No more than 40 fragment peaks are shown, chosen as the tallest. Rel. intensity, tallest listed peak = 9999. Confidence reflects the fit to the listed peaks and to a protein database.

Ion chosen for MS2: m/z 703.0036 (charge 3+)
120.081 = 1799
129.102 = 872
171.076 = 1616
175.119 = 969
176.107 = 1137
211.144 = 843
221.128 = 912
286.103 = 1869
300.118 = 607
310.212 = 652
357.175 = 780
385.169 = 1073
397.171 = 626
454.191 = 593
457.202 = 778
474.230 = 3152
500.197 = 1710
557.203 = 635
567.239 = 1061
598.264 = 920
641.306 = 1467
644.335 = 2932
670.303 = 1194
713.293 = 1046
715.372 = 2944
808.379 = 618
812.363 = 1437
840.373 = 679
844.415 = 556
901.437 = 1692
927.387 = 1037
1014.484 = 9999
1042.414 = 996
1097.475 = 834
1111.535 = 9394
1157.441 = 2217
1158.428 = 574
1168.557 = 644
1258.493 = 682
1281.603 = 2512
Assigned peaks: 129.102 -> a2, 171.076 -> P(+15.99)G internal, 175.119 -> y1, 286.103 -> P(+15.99)GD internal, 300.118 -> P(+15.99)GE internal, 385.169 -> VP(+15.99)GD internal, 397.171 -> PP(+15.99)GE internal, 457.202 -> y4-NH3, 474.230 -> y4, 500.197 -> P(+15.99)GDVD internal, 567.239 -> P(+15.99)GPP(+15.99)GE internal, 641.306 -> y13^2, 644.335 -> y6, 715.372 -> y7, 808.379 -> b9-H2O, 844.415 -> y8, 901.437 -> y9, 1014.484 -> y10, 1111.535 -> y11, 1168.557 -> y12, 1281.603 -> y13
Suggested sequence: GVP(+15.99)GDVDGIP(+15.99)GPP(+15.99)GEAGLP(+15.99)GER [very low]
Measured neutral mass: 2105.989 Da

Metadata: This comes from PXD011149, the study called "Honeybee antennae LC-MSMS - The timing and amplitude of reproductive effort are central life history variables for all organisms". Organism of origin: Apis mellifera. The study asks why honey bees selected for royal jelly production raise far more queens, focusing on sensory differences in nurse bees. Antennal proteomes of nurse bees from unselected Italian bees and royal jelly bees (3 colonies each) were compared by label-free quantification. Protein cleavage by trypsin. Which instrument? Q Exactive.